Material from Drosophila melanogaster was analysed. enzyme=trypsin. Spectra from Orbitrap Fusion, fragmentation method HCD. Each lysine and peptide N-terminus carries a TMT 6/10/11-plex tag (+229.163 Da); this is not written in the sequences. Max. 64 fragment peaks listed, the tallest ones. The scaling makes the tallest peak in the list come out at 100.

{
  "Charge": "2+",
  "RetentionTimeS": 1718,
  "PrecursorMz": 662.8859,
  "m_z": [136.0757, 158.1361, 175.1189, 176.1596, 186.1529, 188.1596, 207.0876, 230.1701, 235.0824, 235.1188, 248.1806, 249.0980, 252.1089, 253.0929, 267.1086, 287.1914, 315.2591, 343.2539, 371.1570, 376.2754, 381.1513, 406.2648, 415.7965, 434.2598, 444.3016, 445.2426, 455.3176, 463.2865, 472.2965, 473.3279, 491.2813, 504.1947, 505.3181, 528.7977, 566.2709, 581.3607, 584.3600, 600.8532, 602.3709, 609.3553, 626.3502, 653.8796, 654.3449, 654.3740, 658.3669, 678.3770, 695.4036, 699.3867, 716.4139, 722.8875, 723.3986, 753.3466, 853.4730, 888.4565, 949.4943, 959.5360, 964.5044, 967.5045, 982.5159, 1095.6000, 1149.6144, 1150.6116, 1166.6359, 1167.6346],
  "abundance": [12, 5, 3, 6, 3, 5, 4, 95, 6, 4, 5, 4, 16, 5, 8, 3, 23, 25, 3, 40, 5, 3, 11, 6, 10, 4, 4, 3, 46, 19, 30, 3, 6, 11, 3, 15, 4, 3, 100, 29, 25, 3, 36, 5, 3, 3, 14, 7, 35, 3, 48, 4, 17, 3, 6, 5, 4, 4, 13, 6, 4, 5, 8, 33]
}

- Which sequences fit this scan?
  IEHNPEK
Match confidence: high, 99%
Not ruled out: nothing close

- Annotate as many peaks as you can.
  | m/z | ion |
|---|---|
| 230.1701 | intact tag |
| 249.0980 | internal EH-H2O |
| 252.1089 | internal HN |
| 267.1086 | internal EH |
| 315.2591 | a1 |
| 343.2539 | b1 |
| 376.2754 | y1 |
| 381.1513 | internal EHN |
| 444.3016 | a2 |
| 472.2965 | b2 |
| 505.3181 | y2 |
| 581.3607 | a3 |
| 584.3600 | y3-H2O |
| 602.3709 | y3 |
| 609.3553 | b3 |
| 653.8796 | parent-H2O^2 |
| 654.3740 | parent-NH3^2 |
| 695.4036 | a4 |
| 699.3867 | y4-NH3 |
| 716.4139 | y4 |
| 723.3986 | b4 |
| 853.4730 | y5 |
| 949.4943 | b6 |
| 964.5044 | y6-H2O |
| 982.5159 | y6 |

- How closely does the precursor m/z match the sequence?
  Since the calculated m/z is 662.8849, the error works out to +1.5 ppm.

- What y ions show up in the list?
  y1, y2, y3, y4, y5 and y6.

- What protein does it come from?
  Sex-regulated protein janus-A (janA, P20348), residues 89 to 95 (shared; other genes: 1).